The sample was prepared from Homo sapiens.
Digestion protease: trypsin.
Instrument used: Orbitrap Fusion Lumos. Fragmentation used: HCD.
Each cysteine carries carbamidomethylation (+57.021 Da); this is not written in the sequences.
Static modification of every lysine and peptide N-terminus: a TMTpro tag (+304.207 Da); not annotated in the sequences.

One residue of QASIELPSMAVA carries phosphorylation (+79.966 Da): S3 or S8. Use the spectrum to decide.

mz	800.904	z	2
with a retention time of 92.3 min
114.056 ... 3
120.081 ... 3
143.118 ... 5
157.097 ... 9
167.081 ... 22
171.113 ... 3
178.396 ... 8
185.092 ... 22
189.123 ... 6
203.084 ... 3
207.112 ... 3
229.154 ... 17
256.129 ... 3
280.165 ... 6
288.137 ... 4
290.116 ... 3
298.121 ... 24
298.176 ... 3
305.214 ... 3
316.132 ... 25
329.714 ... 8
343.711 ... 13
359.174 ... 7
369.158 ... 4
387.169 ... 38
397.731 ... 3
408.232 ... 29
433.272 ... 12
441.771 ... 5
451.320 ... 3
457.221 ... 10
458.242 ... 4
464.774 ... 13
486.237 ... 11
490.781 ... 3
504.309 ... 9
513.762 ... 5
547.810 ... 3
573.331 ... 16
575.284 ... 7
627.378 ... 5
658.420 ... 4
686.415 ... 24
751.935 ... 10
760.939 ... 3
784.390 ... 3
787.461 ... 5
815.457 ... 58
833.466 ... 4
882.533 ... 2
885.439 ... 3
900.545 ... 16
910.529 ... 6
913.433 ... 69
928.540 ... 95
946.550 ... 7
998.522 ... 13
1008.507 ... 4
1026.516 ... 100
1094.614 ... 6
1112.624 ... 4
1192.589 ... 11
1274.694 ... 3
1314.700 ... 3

There is a fit between y6 at 575.284, b5 at 913.433 and b6 at 1026.516 and S3, and none between y6 at 575.284, b5 at 913.433 and b6 at 1026.516 and S8. Site assignment: S3 (QAS[Phospho]IELPSMAVA).

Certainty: 0.99
Peak assignments: 189.12 = y2; 575.28 = y6; 433.27 = b1; 504.31 = b2; 784.39 = b4; 913.43 = b5; 1026.52 = b6; 171.11 = y2-H2O; 573.33 = b3-H3PO4; 686.42 = b4-H3PO4; 815.46 = b5-H3PO4; 928.54 = b6-H3PO4; 1008.51 = b6-H2O; 1112.62 = b8-H3PO4; 1192.59 = b8-H2O; 1314.70 = b10-H3PO4; 885.44 = a5; 998.52 = a6; 157.10 = int(PS-CO); 167.08 = int(PS-H2O); 185.09 = int(PS); 203.08 = int(MA); 280.17 = int(LPS-H2O); 290.12 = int(SMA); 298.12 = int(PSM-H2O); 298.18 = int(LPS); 316.13 = int(PSM); 387.17 = int(PSMA); 486.24 = int(PSMAV); 305.21 = intact tag